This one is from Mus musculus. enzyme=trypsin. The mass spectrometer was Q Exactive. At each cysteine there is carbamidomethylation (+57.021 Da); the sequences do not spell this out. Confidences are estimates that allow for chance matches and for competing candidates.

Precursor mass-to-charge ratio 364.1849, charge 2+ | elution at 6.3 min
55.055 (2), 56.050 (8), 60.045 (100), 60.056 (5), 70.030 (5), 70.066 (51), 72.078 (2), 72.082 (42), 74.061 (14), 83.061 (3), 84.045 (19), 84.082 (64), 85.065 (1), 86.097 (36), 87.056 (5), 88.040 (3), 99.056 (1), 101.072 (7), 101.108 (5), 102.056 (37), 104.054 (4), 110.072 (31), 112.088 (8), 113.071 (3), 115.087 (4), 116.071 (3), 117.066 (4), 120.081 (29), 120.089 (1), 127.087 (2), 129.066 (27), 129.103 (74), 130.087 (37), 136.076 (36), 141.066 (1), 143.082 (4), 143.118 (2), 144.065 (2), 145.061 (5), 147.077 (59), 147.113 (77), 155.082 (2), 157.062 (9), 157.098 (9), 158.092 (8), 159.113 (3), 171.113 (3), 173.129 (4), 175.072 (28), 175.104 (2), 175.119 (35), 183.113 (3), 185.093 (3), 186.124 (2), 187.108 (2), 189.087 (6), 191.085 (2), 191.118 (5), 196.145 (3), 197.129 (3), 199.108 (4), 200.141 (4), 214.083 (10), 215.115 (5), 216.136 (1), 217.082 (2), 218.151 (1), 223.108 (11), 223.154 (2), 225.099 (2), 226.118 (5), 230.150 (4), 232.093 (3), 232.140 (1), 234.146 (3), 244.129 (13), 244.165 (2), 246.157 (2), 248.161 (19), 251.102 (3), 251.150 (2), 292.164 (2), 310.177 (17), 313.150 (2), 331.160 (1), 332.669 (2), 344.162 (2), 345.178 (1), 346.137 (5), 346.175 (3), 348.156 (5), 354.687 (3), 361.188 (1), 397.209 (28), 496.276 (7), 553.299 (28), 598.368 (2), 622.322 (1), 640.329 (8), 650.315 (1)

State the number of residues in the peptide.
7 residues.

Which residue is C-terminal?
K, lysine.

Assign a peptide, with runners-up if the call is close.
{"SSGVSYK": "secure"}

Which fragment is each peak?
y1 (147.113), y2 (310.177), y3 (397.209), y4 (496.276), y5 (553.299), y6 (640.329), b2 (175.072), b3 (232.093), b4 (331.160), y1-H2O (129.103), y1-NH3 (130.087), y2-H2O (292.164), y6-H2O (622.322), b2-H2O (157.062), b3-H2O (214.083), b4-H2O (313.150), a1 (60.045), a2 (147.077), SG-CO internal (117.066), SG internal (145.061), GV internal (157.098), VS-CO internal (159.113), VS internal (187.108), SY-CO internal (223.108), SGV-H2O internal (226.118), SGV internal (244.129), SY internal (251.102), V immonium (72.082), K-NH3 immonium (84.082), K immonium (101.108), Y immonium (136.076)

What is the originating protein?
Cation-independent mannose-6-phosphate receptor (Igf2r, Q07113), residues 2336 to 2342.

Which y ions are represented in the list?
y1, y2, y3, y4, y5 and y6.

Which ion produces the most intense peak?
The ion at m/z 60.045 is a1, corresponding to the first residue (S), charge 1+, minus CO.

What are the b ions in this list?
b2, b3 and b4.